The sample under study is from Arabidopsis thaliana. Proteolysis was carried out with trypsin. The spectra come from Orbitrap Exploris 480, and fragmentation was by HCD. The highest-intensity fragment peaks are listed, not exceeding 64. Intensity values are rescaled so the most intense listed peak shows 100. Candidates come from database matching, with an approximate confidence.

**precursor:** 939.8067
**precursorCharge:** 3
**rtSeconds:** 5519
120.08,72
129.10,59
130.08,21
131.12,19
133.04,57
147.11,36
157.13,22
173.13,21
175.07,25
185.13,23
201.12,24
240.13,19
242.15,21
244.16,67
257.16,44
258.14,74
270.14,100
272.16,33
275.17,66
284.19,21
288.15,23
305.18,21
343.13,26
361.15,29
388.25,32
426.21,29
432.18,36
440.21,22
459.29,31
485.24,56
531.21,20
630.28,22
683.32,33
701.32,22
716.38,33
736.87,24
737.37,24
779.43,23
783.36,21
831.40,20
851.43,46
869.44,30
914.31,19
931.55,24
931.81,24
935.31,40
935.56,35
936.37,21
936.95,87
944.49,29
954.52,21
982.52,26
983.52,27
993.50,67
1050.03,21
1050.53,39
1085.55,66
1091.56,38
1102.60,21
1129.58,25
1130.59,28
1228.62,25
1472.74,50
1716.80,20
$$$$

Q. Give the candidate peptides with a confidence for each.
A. SSLC(cam)TVAILGVDEPFHFLDQEAIQK (secure)

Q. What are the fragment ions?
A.
mz,ion
147.11,y1+ +K
275.17,y2+ +Q
388.25,y3+ +I
459.29,y4+ +A
716.38,y6+ +QE
831.40,y7+ +D
944.49,y8+ +L
1091.56,y9+ +F
1228.62,y10+ +H
1472.74,y12+ +PF
736.87,y12++
1716.80,y14+ +DE
936.95,y16++ +GV
993.50,y17++ +L
1050.03,y18++ +I
1085.55,y19++ +A
175.07,b2+ +SS
288.15,b3+ +L
129.10,y1-H2O+
130.08,y1-NH3+
257.16,y2-H2O+
258.14,y2-NH3+
270.14,b3-H2O+
531.21,b5-H2O+
630.28,b6-H2O+
701.32,b7-H2O+
157.13,int AI-CO
173.13,int SL-CO
185.13,int AI
201.12,int SL
242.15,int IQ
272.16,int TVA
284.19,int VAI
361.15,int SLC(cam)
432.18,int C(cam)TVA
120.08,F immonium
133.04,C(cam) immonium
737.37,y12++ isotope
1050.53,y18++ isotope